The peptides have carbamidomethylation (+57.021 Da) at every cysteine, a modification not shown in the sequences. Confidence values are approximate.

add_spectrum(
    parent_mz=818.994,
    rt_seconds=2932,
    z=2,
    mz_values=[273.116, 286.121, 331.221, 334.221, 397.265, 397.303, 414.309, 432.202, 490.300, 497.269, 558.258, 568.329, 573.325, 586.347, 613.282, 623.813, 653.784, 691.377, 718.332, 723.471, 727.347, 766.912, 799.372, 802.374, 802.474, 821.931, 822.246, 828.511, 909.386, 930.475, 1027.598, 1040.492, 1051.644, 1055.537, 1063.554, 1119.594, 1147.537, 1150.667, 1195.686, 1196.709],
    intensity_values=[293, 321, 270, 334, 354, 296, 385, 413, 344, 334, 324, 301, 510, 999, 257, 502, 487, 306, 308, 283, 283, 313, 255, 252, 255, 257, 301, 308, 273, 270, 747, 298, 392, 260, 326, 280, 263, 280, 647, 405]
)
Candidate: KVTLPAISQIPGVSVK
How sure: probable, 90%
Mods: none
Molecular formula: C75H133N19O21
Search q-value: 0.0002
Residues whose order the peaks leave open: K1-L4, P5-A6, S8-I10, P11-K16
What each peak is: internal PAISQ at 497.269, y6-H2O at 568.329, y6 at 586.347, b7 at 723.471, y10 at 1027.598, b10 at 1051.644, y12 at 1195.686

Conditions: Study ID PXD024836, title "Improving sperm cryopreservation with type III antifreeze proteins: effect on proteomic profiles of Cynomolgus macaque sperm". Sample conditions: organism: Macaca fascicularis; material: sperm. Protease: trypsin. The instrument in this experiment was timsTOF Pro.